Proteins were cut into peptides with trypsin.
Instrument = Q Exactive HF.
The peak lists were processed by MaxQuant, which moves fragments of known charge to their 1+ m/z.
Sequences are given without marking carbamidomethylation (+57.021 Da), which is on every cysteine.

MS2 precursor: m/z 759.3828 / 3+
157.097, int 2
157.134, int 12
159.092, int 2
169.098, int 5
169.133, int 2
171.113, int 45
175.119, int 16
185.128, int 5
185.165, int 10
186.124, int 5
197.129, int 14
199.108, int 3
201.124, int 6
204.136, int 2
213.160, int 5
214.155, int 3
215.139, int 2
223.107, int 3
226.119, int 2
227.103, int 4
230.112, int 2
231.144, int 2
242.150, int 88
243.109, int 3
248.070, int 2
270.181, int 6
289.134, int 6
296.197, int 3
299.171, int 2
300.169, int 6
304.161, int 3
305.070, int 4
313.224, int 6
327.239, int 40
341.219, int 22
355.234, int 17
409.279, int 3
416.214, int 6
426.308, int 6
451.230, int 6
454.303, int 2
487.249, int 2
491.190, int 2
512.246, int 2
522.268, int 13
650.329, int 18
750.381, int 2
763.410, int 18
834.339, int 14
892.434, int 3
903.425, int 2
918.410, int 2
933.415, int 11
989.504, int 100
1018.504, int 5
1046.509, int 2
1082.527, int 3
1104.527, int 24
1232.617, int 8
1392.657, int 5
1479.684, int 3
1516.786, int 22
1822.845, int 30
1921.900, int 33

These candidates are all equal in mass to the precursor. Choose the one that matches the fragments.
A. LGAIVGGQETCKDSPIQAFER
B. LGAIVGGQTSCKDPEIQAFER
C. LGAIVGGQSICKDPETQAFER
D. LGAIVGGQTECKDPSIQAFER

(B)
b and y ions that find a matching peak: 13 for A, 18 for B, 12 for C and 14 for D.

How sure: 0.99
Peak identities: 157.10: internal VG, 157.13: internal AI-CO, 171.11: b2, 175.12: y1, 185.13: internal AI, 185.17: internal IV-CO, 199.11: internal PE-CO, 213.16: internal IV, 214.16: a3, 226.12: y3^2+, 227.10: internal PE, 230.11: internal QT, 242.15: b3, 243.11: internal GGQ, 248.07: internal SC, 270.18: internal IVG, 289.13: internal CK, 304.16: y2, 327.24: a4, 341.22: internal GAIV, 355.23: b4, 426.31: a5, 451.23: y3, 454.30: b5, 491.19: internal SCKD, 522.27: y4, 650.33: y5, 763.41: y6, 989.50: y8, 1104.53: y9, 1232.62: y10, 1392.66: y11, 1479.68: y12, 1822.85: y16, 1921.90: y17